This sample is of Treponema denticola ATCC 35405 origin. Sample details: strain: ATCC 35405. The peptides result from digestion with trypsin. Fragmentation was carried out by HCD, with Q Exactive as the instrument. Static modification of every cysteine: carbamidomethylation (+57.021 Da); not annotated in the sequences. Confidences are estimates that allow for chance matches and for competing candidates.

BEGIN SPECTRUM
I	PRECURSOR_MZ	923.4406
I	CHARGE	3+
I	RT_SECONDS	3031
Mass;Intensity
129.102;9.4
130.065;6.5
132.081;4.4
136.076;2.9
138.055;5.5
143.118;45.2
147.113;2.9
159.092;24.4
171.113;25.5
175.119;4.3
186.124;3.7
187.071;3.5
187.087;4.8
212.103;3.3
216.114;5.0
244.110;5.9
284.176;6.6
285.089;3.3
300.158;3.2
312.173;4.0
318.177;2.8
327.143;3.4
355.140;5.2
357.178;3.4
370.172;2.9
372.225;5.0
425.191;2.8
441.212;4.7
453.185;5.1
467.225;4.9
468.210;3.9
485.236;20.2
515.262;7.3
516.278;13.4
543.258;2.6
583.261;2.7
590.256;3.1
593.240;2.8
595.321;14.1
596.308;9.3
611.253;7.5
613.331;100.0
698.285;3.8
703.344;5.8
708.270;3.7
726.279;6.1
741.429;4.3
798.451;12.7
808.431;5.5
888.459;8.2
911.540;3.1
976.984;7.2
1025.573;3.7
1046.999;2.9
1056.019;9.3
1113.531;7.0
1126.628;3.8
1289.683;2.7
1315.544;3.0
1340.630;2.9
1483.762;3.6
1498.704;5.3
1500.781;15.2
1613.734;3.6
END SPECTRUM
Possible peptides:
1) GLEGWDGTGGGGSHPNYTNIGKPPTGNK 0.99
Mods: none
Monoisotopic mass: 2767.2950 Da
Precursor error: +1.8 ppm
Intensity explained: 72%
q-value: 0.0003
Measured neutral mass: 2767.300 Da
Order not shown by the fragments: G1-L2, G7-T8, G9-H14, P15-N16, P24-T25, G26-N27
Assignments: 129.102 y1-H2O, 136.076 imm(Y), 143.118 a2, 147.113 y1, 159.092 imm(W), 171.113 b2, 186.124 GK internal, 187.071 EG internal, 212.103 PN internal, 216.114 GW-CO internal, 244.110 GW internal, 300.158 b3, 318.177 y3, 357.178 b4, 370.172 PTGN internal, 467.225 PPTGN internal, 515.262 a5, 516.278 y5, 543.258 b5, 590.256 PNYTN internal, 595.321 y6-H2O, 596.308 y6-NH3, 613.331 y6, 703.344 PNYTNI internal, 741.429 y7, 798.451 y8, 911.540 y9, 976.984 y20 2+, 1025.573 y10, 1056.019 y22 2+, 1113.531 y23 2+, 1126.628 y11, 1289.683 y12, 1483.762 y14-NH3, 1500.781 y14